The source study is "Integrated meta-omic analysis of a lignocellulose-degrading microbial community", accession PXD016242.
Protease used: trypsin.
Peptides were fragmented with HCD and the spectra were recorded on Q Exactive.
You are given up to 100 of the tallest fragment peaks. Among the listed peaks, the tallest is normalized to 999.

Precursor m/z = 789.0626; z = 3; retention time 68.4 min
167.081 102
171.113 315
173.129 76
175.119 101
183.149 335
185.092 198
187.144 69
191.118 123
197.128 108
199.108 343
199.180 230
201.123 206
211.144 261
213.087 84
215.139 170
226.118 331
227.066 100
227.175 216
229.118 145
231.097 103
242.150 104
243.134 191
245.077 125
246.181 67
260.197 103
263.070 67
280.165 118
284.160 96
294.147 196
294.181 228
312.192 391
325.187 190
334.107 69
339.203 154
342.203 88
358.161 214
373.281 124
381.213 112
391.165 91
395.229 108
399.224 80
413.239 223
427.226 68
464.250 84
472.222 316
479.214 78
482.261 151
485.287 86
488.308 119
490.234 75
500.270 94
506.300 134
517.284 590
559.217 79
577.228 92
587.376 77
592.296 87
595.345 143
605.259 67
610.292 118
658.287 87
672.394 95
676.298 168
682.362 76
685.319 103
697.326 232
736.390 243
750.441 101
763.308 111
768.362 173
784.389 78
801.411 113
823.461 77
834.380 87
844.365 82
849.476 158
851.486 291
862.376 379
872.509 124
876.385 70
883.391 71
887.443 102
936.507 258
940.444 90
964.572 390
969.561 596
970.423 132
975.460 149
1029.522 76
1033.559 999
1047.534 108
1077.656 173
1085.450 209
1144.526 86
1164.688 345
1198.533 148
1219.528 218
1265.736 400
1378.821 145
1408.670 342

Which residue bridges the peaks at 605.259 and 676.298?
Spacing 71.039 -> alanine (A), residue mass 71.037.

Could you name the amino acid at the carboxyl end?
K, that is, lysine.

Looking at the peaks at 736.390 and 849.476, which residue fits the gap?
The match is leucine or isoleucine (L/I): gap 113.086, residue mass 113.084.

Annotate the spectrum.
226.12: b3-H2O, 246.18: y2, 325.19: b4-H2O, 334.11: int(M(+15.99)DA), 358.16: int(LED), 391.17: int(SGVM(+15.99)), 399.22: int(PSIT), 472.22: b5-H2O, 485.29: y9-CH4SO++, 490.23: b5, 506.30: y4, 517.28: y9++, 605.26: b6, 658.29: b7-H2O, 672.39: y6-CH4SO, 676.30: b7, 736.39: y6, 834.38: a8, 844.37: b8-H2O, 849.48: y7, 862.38: b8, 872.51: y8-CH4SO, 936.51: y8, 969.56: y9-CH4SO, 975.46: b9, 1033.56: y9, 1219.53: b11

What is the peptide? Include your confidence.
VSGVM(+15.99)DAWLEDIPSITEM(+15.99)LVK
Conf.: near certain, 99%
Not ruled out: -

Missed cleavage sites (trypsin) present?
No site was missed.

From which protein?
S-adenosylmethionine synthase (mat, O27429, Methanothermobacter thermautotrophicus), residues 375 to 395.